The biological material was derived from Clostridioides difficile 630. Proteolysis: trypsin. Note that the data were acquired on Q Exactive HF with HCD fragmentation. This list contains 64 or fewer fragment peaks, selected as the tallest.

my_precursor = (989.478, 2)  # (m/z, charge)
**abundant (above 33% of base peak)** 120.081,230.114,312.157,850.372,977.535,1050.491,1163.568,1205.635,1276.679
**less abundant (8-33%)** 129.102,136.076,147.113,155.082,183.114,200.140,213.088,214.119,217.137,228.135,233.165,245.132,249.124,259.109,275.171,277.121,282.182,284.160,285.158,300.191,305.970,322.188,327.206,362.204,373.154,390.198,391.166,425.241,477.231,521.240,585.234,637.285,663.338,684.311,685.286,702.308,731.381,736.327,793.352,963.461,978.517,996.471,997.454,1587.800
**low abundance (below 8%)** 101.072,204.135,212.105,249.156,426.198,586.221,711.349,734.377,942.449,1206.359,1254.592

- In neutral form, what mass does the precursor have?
  Using (m/z − 1.00728) × 2, the mass is 1976.941 Da.

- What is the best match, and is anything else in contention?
  EFNPDVIISIGGGSAMDAGK
P(correct): 90%
Close rivals: n/a

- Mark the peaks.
  - 147.113: y1
- 204.135: y2
- 275.171: y3
- 390.198: y4
- 521.240: y5
- 736.327: y8
- 793.352: y9
- 850.372: y10
- 963.461: y11
- 1050.491: y12
- 1163.568: y13
- 1276.679: y14
- 1587.800: y17
- 277.121: b2
- 391.166: b3
- 702.308: b6
- 129.102: y1-H2O
- 259.109: b2-H2O
- 373.154: b3-H2O
- 585.234: b5-H2O
- 586.221: b5-NH3
- 684.311: b6-H2O
- 685.286: b6-NH3
- 249.124: a2
- 212.105: int NP
- 213.088: int PD
- 228.135: int IGG
- 285.158: int IGGG
- 312.157: int PDV
- 425.241: int PDVI
- 426.198: int NPDV
- 120.081: imm F

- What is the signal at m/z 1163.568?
  The peak at m/z 1163.568 is y13: the last 13 residues (ISIGGGSAMDAGK), charge 1+.

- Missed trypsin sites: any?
  It has none.